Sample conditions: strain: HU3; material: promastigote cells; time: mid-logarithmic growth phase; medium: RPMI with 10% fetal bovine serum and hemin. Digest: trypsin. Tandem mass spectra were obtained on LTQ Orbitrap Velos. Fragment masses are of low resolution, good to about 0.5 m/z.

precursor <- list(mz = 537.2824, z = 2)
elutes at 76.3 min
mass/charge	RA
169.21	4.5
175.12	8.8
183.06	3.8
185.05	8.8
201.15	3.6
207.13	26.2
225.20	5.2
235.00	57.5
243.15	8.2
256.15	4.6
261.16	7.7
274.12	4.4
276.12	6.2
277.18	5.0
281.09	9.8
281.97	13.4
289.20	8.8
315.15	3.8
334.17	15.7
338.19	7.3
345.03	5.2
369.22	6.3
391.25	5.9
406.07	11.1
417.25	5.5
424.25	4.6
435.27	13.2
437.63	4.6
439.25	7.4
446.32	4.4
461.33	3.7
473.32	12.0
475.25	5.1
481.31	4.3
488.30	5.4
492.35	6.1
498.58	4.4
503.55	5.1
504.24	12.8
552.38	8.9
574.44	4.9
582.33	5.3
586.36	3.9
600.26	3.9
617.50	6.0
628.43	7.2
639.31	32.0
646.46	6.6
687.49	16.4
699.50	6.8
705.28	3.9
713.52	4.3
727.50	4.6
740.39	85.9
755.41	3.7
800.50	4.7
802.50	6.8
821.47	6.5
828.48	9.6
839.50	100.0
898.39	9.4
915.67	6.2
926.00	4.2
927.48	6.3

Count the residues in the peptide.
Its length is 9 residues.

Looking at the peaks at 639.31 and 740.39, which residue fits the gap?
The separation is 101.08, consistent with threonine (T) at residue mass 101.05.

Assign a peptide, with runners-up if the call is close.
AYVTSIYEK (0.99)

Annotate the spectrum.
  839.50 y7
  740.39 y6
  235.00 b2
  639.31 y5
  207.13 a2
  334.17 b3
  435.27 b4
  504.24 b5-18
  552.38 y4
  439.25 y3
  821.47 y7-18
  927.48 b8
  276.12 y2
  417.25 b4-18

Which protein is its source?
Polyprenyl synthetase family protein (CGC20_30370, A0A504Y1H0), residues 1379 to 1387; number of other genes with the same peptide: 4.

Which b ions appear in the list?
b2, b3, b4 and b8.